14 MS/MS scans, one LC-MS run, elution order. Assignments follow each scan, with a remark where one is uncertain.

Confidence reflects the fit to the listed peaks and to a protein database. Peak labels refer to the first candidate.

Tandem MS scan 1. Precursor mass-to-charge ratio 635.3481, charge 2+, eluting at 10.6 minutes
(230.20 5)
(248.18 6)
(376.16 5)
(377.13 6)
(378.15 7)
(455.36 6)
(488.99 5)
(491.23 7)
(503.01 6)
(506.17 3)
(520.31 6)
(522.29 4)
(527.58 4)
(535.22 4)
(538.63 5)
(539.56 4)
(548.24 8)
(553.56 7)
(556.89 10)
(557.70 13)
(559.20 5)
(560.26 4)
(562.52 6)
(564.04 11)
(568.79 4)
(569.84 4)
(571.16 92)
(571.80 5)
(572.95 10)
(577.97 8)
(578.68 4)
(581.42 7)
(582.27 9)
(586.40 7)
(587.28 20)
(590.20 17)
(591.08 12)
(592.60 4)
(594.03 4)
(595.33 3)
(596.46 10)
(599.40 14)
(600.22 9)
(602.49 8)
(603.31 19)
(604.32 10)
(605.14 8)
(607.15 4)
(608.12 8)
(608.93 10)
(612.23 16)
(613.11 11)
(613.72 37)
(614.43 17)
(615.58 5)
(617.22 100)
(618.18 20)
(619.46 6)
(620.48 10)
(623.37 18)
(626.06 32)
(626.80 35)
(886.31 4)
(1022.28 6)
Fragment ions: nothing assigned
Possible identities: unknown

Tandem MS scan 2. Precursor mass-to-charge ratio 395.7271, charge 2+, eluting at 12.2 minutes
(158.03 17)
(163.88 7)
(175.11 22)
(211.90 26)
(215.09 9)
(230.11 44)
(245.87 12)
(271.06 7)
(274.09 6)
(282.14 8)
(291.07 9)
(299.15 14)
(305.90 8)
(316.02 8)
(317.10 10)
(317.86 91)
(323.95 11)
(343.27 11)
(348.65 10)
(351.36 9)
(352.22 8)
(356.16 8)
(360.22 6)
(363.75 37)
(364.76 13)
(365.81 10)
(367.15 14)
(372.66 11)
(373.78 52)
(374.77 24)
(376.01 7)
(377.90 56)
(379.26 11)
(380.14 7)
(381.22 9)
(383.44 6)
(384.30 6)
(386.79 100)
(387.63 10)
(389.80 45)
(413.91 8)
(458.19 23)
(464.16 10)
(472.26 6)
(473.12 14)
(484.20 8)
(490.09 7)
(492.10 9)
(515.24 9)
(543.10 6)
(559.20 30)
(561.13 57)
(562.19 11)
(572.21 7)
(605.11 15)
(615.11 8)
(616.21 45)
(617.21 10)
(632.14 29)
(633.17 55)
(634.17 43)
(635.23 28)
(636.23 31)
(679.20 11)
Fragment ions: nothing assigned
Possible identities: unassigned

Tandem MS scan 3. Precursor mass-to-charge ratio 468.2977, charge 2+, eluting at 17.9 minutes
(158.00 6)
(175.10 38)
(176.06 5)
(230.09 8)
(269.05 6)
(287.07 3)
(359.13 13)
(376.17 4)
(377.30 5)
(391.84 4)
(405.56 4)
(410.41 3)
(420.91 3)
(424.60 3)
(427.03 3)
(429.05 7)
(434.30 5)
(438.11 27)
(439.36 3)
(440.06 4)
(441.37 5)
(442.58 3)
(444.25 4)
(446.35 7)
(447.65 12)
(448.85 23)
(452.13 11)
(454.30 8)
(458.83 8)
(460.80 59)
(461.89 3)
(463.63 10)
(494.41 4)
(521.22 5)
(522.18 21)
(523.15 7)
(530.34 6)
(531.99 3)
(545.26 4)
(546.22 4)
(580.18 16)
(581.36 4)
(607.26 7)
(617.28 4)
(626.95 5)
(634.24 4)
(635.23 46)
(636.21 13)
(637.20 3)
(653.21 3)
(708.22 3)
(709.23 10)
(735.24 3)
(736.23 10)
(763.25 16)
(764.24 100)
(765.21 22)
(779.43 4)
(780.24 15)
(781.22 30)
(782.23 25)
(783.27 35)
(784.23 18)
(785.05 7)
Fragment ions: nothing assigned
Possible identities: not identified

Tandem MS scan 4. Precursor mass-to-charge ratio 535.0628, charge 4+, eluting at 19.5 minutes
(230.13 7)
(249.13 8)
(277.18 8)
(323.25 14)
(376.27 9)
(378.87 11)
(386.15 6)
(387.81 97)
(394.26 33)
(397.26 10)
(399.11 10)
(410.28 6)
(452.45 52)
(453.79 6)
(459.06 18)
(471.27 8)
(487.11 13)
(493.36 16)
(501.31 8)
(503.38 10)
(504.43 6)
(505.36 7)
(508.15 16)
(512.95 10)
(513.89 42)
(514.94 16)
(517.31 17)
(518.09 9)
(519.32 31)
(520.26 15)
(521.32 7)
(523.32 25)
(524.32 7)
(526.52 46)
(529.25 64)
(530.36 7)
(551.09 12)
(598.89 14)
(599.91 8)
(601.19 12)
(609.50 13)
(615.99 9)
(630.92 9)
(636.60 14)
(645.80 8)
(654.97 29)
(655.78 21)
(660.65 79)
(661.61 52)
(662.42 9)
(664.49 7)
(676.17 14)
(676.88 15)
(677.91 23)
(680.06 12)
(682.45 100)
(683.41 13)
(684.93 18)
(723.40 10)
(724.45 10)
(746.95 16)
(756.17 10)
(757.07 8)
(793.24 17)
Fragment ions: nothing assigned
Possible identities: not identified

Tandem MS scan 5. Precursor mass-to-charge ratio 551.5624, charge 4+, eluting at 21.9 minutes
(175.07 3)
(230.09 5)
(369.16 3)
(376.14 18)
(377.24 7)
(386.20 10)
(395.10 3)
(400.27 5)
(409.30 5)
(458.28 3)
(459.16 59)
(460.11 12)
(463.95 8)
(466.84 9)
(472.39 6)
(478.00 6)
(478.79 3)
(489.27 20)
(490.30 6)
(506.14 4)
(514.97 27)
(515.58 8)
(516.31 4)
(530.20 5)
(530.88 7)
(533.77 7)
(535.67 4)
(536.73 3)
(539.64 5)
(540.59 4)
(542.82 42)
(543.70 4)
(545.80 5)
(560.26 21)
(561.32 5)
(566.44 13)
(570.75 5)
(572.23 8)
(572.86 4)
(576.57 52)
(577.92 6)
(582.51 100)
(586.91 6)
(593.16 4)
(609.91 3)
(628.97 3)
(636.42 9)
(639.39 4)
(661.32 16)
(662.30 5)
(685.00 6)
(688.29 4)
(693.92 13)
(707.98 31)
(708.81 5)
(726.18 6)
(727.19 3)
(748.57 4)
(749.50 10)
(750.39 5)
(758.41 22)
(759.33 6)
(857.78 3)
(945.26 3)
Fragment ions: nothing assigned
Possible identities: unidentified

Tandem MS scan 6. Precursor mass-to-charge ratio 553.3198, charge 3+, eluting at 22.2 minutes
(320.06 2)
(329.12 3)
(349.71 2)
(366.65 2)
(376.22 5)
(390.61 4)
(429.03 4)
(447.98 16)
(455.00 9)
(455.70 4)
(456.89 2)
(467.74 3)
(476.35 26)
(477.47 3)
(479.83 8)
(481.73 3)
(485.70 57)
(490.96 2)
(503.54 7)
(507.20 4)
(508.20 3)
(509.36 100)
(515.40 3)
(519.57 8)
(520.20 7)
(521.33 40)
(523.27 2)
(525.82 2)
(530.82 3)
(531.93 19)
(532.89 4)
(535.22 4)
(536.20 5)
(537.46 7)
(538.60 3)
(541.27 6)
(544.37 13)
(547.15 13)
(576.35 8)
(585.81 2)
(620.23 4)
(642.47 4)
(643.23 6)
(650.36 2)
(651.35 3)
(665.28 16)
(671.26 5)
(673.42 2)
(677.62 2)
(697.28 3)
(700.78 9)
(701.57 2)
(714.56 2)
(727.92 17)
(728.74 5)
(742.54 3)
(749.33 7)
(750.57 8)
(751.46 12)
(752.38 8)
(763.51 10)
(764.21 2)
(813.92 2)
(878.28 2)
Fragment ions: nothing assigned
Possible identities: unknown

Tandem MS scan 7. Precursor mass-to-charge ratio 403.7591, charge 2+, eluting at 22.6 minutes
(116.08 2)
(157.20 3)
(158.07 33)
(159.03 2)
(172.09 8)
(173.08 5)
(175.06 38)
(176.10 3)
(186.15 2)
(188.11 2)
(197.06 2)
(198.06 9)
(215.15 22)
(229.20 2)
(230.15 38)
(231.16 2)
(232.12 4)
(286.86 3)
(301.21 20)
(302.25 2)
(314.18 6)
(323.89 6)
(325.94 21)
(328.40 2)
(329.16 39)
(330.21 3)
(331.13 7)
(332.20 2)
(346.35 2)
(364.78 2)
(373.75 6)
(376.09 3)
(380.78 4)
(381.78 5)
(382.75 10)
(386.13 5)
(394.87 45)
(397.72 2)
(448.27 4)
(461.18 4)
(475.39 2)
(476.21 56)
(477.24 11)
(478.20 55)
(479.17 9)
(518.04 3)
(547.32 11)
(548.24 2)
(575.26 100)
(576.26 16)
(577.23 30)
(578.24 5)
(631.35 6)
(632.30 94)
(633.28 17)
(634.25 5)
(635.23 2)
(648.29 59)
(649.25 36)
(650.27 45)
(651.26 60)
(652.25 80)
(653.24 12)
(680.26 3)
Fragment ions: nothing assigned
Possible identities: unidentified

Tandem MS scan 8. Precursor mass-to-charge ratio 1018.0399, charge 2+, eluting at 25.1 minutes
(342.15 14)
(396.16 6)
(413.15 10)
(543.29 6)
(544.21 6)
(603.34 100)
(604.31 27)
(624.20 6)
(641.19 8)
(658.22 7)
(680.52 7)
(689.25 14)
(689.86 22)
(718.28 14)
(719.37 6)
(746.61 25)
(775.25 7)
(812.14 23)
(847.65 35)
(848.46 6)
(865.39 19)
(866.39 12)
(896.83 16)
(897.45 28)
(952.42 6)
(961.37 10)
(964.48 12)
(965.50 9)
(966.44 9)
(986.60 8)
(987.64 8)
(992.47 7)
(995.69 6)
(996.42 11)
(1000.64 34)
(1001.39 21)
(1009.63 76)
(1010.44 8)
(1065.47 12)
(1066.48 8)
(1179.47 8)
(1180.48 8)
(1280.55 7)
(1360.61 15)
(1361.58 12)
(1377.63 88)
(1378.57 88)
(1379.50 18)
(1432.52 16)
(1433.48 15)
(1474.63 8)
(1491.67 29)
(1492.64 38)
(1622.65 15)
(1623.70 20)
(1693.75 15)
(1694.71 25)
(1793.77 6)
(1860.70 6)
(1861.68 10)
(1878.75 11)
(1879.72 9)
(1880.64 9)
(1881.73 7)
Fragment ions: nothing assigned
Possible identities: none found

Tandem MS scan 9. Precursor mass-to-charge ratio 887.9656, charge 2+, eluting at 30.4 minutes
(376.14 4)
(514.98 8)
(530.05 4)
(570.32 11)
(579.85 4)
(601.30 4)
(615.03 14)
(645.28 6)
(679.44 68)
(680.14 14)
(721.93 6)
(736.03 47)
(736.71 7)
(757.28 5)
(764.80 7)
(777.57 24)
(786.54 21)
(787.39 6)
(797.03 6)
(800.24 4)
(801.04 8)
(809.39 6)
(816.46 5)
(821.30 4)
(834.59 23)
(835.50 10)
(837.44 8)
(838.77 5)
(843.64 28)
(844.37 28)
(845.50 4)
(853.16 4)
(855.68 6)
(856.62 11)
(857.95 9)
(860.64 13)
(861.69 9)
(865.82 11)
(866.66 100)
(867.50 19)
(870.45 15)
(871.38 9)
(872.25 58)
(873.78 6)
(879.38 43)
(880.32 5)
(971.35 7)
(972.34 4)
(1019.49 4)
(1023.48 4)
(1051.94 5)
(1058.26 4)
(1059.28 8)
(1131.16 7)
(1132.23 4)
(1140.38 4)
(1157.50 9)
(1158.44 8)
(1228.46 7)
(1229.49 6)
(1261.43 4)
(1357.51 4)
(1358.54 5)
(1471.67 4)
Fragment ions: nothing assigned
Possible identities: unidentified

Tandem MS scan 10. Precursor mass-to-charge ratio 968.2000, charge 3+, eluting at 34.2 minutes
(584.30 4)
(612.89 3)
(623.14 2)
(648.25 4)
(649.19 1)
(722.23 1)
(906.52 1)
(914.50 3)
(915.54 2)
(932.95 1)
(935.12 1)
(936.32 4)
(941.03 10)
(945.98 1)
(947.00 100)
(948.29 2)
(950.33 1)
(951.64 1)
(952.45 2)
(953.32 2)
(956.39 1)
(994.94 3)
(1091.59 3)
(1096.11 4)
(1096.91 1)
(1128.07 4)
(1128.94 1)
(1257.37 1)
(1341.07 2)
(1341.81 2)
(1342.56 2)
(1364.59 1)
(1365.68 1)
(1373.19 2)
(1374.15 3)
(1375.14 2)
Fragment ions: nothing assigned
Possible identities: no peptide assigned

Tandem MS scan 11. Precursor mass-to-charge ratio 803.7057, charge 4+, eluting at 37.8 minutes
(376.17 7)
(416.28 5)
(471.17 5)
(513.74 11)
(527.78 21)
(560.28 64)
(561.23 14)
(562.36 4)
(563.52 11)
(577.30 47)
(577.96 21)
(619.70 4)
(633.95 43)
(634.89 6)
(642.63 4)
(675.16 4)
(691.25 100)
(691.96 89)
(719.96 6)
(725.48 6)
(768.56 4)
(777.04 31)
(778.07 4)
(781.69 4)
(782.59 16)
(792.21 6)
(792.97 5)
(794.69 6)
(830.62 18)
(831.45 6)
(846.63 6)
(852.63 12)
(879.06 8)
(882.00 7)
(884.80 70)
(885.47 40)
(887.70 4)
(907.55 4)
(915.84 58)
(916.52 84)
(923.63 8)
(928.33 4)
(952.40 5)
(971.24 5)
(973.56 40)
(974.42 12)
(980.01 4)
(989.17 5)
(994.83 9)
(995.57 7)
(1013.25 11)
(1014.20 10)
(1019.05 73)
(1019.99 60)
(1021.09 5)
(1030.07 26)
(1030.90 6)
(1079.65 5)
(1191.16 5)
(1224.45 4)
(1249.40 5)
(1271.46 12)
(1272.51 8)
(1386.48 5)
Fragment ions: nothing assigned
Possible identities: unassigned

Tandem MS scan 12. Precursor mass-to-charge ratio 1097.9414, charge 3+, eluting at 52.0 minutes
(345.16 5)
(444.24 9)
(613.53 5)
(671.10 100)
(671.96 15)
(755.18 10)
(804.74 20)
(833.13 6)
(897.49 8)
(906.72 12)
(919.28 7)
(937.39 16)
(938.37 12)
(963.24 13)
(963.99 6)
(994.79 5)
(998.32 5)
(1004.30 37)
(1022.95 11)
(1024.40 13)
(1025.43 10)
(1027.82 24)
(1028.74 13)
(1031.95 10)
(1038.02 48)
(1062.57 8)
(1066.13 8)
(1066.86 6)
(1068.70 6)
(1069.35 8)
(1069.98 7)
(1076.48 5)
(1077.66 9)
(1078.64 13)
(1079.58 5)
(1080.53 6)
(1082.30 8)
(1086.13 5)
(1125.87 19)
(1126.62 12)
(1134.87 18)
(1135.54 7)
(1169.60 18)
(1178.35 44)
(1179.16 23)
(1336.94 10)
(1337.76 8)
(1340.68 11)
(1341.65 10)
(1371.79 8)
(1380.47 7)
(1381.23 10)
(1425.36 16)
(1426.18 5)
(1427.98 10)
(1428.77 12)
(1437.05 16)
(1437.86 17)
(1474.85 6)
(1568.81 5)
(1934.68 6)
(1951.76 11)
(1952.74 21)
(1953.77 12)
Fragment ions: nothing assigned
Possible identities: not identified

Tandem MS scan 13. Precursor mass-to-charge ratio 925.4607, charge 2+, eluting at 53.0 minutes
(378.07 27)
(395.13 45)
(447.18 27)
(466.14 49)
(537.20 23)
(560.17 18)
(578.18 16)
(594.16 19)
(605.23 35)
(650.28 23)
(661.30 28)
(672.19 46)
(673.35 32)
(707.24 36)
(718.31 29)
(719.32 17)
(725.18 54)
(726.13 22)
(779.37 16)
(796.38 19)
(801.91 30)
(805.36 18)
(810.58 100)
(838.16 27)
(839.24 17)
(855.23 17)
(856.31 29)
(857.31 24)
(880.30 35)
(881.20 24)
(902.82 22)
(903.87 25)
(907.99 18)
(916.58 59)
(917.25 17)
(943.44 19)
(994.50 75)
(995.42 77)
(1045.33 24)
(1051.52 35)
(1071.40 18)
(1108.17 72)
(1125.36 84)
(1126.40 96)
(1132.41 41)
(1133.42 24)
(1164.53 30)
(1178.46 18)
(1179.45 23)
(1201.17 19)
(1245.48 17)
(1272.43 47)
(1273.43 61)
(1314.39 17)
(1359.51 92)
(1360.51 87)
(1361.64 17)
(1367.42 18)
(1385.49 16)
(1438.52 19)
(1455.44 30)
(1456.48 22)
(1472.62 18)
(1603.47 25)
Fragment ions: nothing assigned
Possible identities: no peptide assigned

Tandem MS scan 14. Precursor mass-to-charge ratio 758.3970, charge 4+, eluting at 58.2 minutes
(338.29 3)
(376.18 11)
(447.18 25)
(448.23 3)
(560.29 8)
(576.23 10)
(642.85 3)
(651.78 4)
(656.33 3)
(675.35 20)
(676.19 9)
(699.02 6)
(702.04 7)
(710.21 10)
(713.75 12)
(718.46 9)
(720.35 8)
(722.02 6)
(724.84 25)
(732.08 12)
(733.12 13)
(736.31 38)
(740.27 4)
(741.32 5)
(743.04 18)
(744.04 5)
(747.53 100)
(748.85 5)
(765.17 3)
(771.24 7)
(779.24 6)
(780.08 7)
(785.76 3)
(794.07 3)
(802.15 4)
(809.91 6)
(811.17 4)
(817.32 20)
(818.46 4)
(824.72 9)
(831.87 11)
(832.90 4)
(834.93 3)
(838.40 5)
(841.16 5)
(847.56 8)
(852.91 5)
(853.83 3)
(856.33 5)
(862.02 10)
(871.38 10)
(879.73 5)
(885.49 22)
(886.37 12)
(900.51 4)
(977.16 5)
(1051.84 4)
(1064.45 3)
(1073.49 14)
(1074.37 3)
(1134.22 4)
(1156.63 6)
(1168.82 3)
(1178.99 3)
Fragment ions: nothing assigned
Possible identities: no confident match

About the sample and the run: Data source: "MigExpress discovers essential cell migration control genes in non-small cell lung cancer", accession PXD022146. Taxon: Homo sapiens. Recorded for this sample: material: cultured cells (cell lysate); medium: RPMI with 10% FBS. The protein sample was treated with trypsin for digestion. The peptide ions were fragmented by CID; the mass spectrometer was Orbitrap Fusion Lumos. Fragment masses are of low resolution, good to about 0.5 m/z.